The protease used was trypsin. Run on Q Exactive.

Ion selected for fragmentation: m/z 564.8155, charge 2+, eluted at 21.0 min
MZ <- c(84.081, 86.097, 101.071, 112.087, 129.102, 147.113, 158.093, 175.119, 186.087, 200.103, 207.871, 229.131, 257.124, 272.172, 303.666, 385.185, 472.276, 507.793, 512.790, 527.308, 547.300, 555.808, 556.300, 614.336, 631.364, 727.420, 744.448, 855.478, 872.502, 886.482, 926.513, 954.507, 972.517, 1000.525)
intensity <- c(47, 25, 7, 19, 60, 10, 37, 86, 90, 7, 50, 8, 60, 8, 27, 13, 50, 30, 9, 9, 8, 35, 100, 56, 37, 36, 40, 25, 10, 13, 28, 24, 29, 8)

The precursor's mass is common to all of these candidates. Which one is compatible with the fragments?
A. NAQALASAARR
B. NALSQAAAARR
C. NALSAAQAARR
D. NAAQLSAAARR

D

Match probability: 0.99
Peak assignments:
m/z 86.097: L/I immonium
m/z 101.071: Q immonium
m/z 112.087: R-NH3 immonium
m/z 158.093: a2
m/z 175.119: y1
m/z 186.087: b2
m/z 200.103: internal AQ
m/z 229.131: a3
m/z 257.124: b3
m/z 385.185: b4
m/z 472.276: y9++
m/z 507.793: y10++
m/z 527.308: y5-NH3
m/z 555.808: parent-H2O++
m/z 556.300: parent-NH3++
m/z 614.336: y6-NH3
m/z 631.364: y6
m/z 727.420: y7-NH3
m/z 744.448: y7
m/z 855.478: y8-NH3
m/z 872.502: y8
m/z 926.513: y9-NH3
m/z 954.507: b10